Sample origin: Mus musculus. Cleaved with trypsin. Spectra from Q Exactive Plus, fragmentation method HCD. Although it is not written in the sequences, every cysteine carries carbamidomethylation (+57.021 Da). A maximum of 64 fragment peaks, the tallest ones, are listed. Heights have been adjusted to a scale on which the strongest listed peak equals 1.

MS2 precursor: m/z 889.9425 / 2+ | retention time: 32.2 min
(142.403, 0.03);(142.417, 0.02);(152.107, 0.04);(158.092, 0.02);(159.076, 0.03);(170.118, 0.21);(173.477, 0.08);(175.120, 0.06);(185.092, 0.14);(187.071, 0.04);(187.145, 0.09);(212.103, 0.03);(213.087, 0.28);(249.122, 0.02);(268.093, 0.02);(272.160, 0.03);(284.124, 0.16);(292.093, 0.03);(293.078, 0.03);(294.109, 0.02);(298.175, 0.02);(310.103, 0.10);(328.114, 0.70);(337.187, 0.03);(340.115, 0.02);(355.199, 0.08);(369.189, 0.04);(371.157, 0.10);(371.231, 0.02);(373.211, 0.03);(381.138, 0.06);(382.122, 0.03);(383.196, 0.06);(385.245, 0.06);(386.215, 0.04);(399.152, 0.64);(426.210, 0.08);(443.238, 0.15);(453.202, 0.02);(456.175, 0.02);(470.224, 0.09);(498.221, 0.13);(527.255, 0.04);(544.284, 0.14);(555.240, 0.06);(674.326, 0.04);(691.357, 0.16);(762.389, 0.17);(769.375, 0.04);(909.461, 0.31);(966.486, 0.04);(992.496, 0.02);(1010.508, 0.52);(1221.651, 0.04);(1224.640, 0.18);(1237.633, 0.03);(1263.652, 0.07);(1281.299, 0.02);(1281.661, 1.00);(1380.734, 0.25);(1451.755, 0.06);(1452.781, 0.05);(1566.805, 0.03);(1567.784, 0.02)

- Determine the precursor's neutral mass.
  M = (m/z − 1.00728) × 2 = 1777.870 Da.

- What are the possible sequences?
  1) DPDAVGK[+86.0368]TFAFTGPNR: 90%

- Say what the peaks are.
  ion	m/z
y1-NH3	158.092
internal TG	159.076
y1	175.120
a2	185.092
internal DA	187.071
internal PN	212.103
b2	213.087
internal TF	249.122
internal GK[+86.0368]	272.160
internal PDA	284.124
b3-H2O	310.103
b3	328.114
internal GK[+86.0368]T-H2O	355.199
y3-NH3	369.189
a4	371.157
internal VGK[+86.0368]	371.231
internal GK[+86.0368]T	373.211
b4-H2O	381.138
internal PDAV	383.196
y3	386.215
b4	399.152
y4-NH3	426.210
y4	443.238
a5	470.224
b5	498.221
y5-NH3	527.255
y5	544.284
b6	555.240
y6-NH3	674.326
y6	691.357
y7	762.389
b7	769.375
y8	909.461
y9-H2O	992.496
y9	1010.508
y10	1224.640
y11-H2O	1263.652
y11	1281.661
y12	1380.734
y13	1451.755
y14	1566.805

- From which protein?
  NADH dehydrogenase [ubiquinone] 1 alpha subcomplex subunit 9, mitochondrial (Ndufa9, Q9DC69), residues 255 to 270.

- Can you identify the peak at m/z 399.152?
  Peak m/z 399.152 -> b4: the first 4 residues (DPDA), charge 1+.

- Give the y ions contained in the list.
  y1, y3, y4, y5, y6, y7, y8, y9, y10, y11, y12, y13 and y14.